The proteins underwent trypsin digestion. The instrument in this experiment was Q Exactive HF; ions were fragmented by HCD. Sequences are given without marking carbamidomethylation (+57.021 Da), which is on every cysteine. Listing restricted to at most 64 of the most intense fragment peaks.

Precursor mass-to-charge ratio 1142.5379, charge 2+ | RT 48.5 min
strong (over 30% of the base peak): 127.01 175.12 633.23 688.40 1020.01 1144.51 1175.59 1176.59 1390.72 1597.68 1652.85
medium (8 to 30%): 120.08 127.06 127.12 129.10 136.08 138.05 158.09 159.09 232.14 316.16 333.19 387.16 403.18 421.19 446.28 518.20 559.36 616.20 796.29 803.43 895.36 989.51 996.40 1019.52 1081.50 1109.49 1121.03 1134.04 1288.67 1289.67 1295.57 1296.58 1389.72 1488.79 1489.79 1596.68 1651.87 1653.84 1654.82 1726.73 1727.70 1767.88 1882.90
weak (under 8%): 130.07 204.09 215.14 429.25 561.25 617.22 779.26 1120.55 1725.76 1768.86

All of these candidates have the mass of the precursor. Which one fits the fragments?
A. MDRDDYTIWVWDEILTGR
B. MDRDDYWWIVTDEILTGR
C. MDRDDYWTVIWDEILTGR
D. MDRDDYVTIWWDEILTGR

D = MDRDDYVTIWWDEILTGR.

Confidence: 99%
Labelled peaks: 633.23 [b5]; 688.40 [y6]; 1597.68 [b12 M+1]; 175.12 [y1]; 1176.59 [y9 M+1]; 1175.59 [y9]; 1390.72 [y11 M+1]; 559.36 [y5]; 1596.68 [b12]; 1134.04 [prec-NH3(2+)]; 1109.49 [b9]; 518.20 [b4]; 159.09 [W immonium]; 1389.72 [y11]; 989.51 [y8]; 1019.52 [y16(2+)]; 136.08 [Y immonium]; 1289.67 [y10 M+1]; 1489.79 [y12 M+1]; 1296.58 [b10 M+1]; 333.19 [y3]; 403.18 [b3]; 232.14 [y2]; 1295.57 [b10]; 316.16 [y3-NH3]; 803.43 [y7]; 1288.67 [y10]; 158.09 [y1-NH3]; 895.36 [b7]; 446.28 [y4]; 616.20 [b5-NH3]; 1488.79 [y12]; 996.40 [b8]; 796.29 [b6]; 387.16 [internal DRD]; 1081.50 [a9]; 779.26 [b6-NH3]; 215.14 [internal TI]; 429.25 [y4-NH3]